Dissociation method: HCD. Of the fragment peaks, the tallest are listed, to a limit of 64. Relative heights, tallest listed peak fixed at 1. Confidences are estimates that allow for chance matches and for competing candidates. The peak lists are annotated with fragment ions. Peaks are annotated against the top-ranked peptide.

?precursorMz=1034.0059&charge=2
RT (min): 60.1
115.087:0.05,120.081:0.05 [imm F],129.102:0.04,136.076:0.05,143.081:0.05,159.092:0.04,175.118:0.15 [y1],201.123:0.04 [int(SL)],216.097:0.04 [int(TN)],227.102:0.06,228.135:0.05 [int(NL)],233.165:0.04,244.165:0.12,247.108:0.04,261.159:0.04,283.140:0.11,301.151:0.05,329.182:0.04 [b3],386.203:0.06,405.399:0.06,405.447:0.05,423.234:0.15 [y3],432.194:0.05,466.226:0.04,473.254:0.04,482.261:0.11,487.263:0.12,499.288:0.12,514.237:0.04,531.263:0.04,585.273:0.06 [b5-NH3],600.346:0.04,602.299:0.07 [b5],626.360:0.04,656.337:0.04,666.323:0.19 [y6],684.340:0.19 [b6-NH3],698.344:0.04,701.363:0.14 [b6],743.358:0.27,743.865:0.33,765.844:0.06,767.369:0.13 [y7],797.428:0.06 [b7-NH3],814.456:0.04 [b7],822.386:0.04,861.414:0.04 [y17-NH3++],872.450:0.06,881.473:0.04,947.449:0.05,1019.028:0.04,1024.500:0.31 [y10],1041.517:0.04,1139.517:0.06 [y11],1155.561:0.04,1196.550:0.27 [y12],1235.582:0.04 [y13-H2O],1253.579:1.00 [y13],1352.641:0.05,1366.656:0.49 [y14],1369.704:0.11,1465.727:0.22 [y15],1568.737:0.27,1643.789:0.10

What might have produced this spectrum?
ITNLC[Carbamidomethyl]VIGGDGSLTGADTFR 0.90